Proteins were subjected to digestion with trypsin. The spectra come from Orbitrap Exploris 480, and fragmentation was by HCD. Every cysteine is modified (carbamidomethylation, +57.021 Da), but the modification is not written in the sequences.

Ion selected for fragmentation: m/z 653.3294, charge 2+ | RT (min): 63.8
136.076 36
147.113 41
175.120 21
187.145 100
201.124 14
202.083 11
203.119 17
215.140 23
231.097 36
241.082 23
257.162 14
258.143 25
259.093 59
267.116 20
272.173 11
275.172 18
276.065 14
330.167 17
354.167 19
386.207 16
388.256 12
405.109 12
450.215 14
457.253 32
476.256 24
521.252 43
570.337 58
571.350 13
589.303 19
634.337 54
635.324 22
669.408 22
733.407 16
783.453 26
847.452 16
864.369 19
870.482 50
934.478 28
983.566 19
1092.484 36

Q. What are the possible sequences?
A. EELSNVLAQM[Oxidation]R - very high, 99%

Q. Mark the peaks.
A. 175.120 y1, 231.097 a2, 241.082 b2-H2O, 259.093 b2, 330.167 int. ELS, 354.167 b3-H2O, 450.215 y3, 457.253 y4-CH4SO, 521.252 y4, 570.337 y5-CH4SO, 634.337 y5, 669.408 y6-CH4SO, 733.407 y6, 783.453 y7-CH4SO, 847.452 y7, 870.482 y8-CH4SO, 934.478 y8, 983.566 y9-CH4SO

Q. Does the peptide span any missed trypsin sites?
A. No missed sites.